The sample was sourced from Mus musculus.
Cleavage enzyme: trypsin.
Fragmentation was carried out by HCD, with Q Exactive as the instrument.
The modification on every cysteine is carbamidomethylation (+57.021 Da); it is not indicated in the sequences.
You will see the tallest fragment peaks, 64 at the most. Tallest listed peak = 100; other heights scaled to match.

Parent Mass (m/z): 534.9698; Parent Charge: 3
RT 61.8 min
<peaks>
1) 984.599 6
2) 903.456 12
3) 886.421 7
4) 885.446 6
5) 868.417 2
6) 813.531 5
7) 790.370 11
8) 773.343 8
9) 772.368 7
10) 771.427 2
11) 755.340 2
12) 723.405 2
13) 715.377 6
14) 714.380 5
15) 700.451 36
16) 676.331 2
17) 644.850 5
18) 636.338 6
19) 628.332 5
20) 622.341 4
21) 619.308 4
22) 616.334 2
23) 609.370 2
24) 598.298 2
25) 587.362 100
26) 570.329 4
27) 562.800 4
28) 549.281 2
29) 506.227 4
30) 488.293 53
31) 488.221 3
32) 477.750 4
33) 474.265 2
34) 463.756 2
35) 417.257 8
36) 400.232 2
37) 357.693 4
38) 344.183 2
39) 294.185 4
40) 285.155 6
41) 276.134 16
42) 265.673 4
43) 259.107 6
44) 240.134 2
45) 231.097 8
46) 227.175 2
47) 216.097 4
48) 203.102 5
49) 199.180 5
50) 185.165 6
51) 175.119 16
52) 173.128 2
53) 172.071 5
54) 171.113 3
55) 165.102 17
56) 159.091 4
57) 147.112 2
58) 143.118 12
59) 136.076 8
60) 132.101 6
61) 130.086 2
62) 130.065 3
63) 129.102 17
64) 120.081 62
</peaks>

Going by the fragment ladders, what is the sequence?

Taking the precursor at m/z 534.9698 with its charge of 3+, we get a neutral mass of 1601.888 Da.

y ions, from the C-terminus, starting at water plus a proton (19.018):
y1 175.119: +156.101 = R
y? 417.257: +242.138 = possibly E + L/I, or K + N (order not shown)
y? 488.293: +71.036 = A
y? 587.362: +99.069 = V
y? 700.451: +113.089 = L/I
y? 813.531: +113.080 = L/I
y? 984.599: +171.068 = possibly G + N (order not shown)
What is left from the last y ion to MH+: 618.30 = a stretch of undetermined residues

The b-ion series, read from the N-terminus, with a start of 1.007 (one proton):
b2 276.134: +275.127 = possibly F + Q, or K + M(+15.99) (order not shown)
b4 506.227: +230.093 = possibly E + T, or M + V (order not shown)
b5 619.308: +113.081 = L/I
b6 676.331: +57.023 = G
b7 790.370: +114.039 = N
b8 903.456: +113.086 = L/I

Combined: {275.127}{230.093}LGNLLVA{242.138}R. These steps give only the mass of each gap. L stands for leucine or isoleucine, which have the same mass.

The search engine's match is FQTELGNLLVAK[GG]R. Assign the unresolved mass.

FQ weighs 275.127, for the gap of 275.127.
TE weighs 230.090, for the gap of 230.093.
K[GG] weighs 242.138, for the gap of 242.138.
Total: 1601.889 Da calculated, 1601.888 Da from the precursor.

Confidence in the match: 99%
Annotated peaks: {"Imm-F": 120.081, "int(LG-CO)": 143.118, "int(LG)": 171.113, "int(GN)": 172.071, "y1": 175.119, "int(LL-CO)": 199.180, "int(TE-CO)": 203.102, "int(LL)": 227.175, "int(TE)": 231.097, "b2-NH3": 259.107, "b2": 276.134, "int(LGN)": 285.155, "y4++": 294.185, "int(TEL)": 344.183, "y2-NH3": 400.232, "y2": 417.257, "y3": 488.293, "b4": 506.227, "y4": 587.362, "b5": 619.308, "b6": 676.331, "y5": 700.451, "b7-H2O": 772.368, "b7-NH3": 773.343, "b7": 790.370, "y6": 813.531, "b8-H2O": 885.446, "b8": 903.456, "y8": 984.599}